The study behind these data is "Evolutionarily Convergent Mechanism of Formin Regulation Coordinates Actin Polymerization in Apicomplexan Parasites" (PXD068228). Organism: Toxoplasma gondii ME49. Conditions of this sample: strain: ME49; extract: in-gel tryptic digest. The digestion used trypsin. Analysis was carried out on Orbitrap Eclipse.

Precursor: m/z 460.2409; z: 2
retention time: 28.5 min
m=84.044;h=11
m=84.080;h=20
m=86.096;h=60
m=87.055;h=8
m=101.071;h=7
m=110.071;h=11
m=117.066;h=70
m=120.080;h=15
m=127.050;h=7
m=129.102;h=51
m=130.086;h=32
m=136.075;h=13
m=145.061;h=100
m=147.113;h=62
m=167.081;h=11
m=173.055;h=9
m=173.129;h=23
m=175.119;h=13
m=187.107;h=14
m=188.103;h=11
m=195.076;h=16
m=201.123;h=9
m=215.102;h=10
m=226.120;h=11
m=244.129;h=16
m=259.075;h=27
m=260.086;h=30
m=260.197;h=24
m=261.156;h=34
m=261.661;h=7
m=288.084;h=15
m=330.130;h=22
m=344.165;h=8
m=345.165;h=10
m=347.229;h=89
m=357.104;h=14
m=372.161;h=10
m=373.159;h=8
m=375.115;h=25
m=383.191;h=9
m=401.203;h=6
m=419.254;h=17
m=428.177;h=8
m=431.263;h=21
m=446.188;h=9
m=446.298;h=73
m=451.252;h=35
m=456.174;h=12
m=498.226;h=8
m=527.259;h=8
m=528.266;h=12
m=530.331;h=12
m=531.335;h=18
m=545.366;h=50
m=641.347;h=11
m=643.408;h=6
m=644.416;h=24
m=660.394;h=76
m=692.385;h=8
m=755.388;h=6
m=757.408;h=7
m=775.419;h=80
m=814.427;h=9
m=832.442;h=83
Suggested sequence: SGDDVVSLK - secure, 99%
Calculated monoisotopic mass: 918.4658 Da | Share of listed intensity explained: 70% | Bonds covered: 8 of 8 | Protein match: Heat shock protein HSP90 (HSP90, A0A125YVB7) | Protein positions: 447-455 | Species: Toxoplasma gondii | Precursor neutral mass: 918.467 Da
Labelled peaks: 84.08 is immonium K-NH3, 86.10 is immonium L/I, 117.07 is a2, 127.05 is b2-H2O, 129.10 is y1-H2O, 130.09 is y1-NH3, 145.06 is b2, 147.11 is y1, 173.06 is GD internal, 173.13 is SL-CO internal, 187.11 is VS internal, 201.12 is SL internal, 215.10 is DV internal, 260.09 is b3, 260.20 is y2, 288.08 is GDD internal, 330.13 is DDV internal, 347.23 is y3, 357.10 is b4-H2O, 375.12 is b4, 401.20 is DVVS internal, 446.30 is y4, 456.17 is b5-H2O, 545.37 is y5, 660.39 is y6, 757.41 is y7-H2O, 775.42 is y7, 814.43 is y8-H2O, 832.44 is y8